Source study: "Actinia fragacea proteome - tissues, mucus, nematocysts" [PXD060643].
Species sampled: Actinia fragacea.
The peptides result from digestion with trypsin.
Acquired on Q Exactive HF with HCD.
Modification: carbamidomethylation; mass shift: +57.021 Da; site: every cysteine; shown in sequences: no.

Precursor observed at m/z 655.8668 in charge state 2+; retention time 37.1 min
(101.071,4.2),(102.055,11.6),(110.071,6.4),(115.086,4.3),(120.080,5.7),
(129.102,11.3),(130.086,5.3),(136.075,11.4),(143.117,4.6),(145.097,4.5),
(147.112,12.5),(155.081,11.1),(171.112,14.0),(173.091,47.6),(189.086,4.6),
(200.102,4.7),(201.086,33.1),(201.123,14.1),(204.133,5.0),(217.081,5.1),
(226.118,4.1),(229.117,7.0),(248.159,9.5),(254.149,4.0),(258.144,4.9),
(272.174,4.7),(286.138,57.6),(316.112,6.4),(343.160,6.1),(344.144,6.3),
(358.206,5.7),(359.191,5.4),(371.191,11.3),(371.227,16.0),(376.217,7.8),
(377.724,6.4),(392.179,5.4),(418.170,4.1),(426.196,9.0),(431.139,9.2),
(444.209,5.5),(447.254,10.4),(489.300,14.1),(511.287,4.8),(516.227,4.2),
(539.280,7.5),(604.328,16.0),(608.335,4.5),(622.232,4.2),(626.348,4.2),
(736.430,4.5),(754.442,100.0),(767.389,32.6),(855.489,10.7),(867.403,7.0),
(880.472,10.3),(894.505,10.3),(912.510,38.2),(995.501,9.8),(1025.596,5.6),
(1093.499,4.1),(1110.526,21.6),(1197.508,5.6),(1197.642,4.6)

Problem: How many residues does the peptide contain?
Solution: Residues: 13.

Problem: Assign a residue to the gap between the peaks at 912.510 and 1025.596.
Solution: The gap equals 113.086 and corresponds to leucine or isoleucine (L/I), which has a residue mass of 113.084.

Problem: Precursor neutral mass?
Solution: First m/z − 1.00728, then × 2: 1309.719 Da.

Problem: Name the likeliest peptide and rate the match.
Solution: IGDIGTPPITQAK (90%)

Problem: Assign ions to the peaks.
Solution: Q immonium 101.071, y1-18 129.102, y1-17 130.086, a2 143.117, y1 147.112, b2 171.112, internal QA 200.102, y2-17 201.123, internal DI 229.117, a3 258.144, b3 286.138, internal GDIG 343.160, y7^2+ 377.724, y4 447.254, internal PITQA 511.287, b6-18 539.280, internal PPITQA 608.335, y7-18 736.430, y7 754.442, y8 855.489, y9-18 894.505, y9 912.510, y10 1025.596, y12 1197.642

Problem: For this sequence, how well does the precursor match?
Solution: Using the theoretical m/z of 655.8694, one obtains an error of -3.9 ppm.

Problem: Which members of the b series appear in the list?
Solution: b2 and b3.